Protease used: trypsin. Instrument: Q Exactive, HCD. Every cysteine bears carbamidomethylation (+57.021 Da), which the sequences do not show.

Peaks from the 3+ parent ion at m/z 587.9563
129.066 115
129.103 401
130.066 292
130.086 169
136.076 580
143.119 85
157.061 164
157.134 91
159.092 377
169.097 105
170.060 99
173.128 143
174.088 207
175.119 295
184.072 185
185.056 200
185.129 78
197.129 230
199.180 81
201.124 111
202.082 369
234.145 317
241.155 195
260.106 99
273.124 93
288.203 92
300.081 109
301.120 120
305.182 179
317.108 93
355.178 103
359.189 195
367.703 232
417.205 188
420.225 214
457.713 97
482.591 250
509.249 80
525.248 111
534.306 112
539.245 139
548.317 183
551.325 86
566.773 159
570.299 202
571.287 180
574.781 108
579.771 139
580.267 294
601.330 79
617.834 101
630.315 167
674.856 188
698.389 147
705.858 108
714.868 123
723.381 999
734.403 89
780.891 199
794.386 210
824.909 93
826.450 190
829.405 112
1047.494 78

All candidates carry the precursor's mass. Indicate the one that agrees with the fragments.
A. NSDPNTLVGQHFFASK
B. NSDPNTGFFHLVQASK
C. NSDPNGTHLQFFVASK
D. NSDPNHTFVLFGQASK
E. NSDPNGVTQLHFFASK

C, that is, NSDPNGTHLQFFVASK. The counts of b and y ions that match are 8 for A, 8 for B, 11 for C, 8 for D and 8 for E.

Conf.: firm, 99%
Interpreted peaks: 234.145 y2, 305.182 y3, 551.325 y5, 698.389 y6, 826.450 y7, 617.834 y11 2+, 674.856 y12 2+, 723.381 y13 2+, 482.591 y13 3+, 780.891 y14 2+, 202.082 b2, 317.108 b3, 129.103 y1-H2O, 130.086 y1-NH3, 714.868 y13-NH3 2+, 184.072 b2-H2O, 185.056 b2-NH3, 300.081 b3-NH3, 174.088 a2